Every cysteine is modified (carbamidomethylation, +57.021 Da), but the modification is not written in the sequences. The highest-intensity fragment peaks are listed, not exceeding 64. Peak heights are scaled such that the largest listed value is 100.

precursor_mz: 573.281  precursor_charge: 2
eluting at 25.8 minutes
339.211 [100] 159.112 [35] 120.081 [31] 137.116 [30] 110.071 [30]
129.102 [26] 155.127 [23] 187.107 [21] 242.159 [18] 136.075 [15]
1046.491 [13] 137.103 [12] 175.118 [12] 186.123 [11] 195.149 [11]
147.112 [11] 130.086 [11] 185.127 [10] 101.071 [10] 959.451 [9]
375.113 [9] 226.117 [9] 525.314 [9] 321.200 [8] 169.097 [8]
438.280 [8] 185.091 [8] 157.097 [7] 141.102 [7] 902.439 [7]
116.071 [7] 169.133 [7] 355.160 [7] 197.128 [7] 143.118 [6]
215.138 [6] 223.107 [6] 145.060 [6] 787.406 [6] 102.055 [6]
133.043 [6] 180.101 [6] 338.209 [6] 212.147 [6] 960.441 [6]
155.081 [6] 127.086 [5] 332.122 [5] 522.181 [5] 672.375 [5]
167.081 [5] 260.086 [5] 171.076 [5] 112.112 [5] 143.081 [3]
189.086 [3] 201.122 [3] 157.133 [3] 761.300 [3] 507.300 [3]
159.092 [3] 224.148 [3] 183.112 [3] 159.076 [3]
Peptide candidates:
1. VSGDDFSVPSK(+8): very high, 99%
Modifications: a heavy SILAC label on K11; Formula: C43[13C]6H76N10[15N]2O19; Matched intensity: 58%; Bond coverage: 10 of 10; From protein: Transcription termination factor 1 (TTF1, Q15361); Protein positions: 402-412; Neutral mass: 1144.547 Da; Order taken from the database: none
Assignments: y3 at 339.21, a2 at 159.11, immonium F at 120.08, y1-H2O at 137.12, y1 at 155.13, b2 at 187.11, y2 at 242.16, y10 at 1046.49, y9 at 959.45, int(SGDD) at 375.11, b3-H2O at 226.12, y5 at 525.31, y3-H2O at 321.20, b2-H2O at 169.10, y4 at 438.28, int(PS) at 185.09, int(PS-CO) at 157.10, y8 at 902.44, int(VP-CO) at 169.13, int(VP) at 197.13, int(SG) at 145.06, y7 at 787.41, y6 at 672.38, int(PS-H2O) at 167.08, int(SGD) at 260.09, y5-H2O at 507.30, y2-H2O at 224.15

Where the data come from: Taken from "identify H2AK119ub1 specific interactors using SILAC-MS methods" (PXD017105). Sample source (organism): Homo sapiens. Sample conditions: strain: HEK293T; material: nuclear extract pull-down; extract: mononucleosome pull-down, in-gel digest; bait: H2AK119ub1 mononucleosome and unmodified H2A mononucleosome mixed. Proteolysis: trypsin. Fragmentation by HCD; spectra measured on Q Exactive.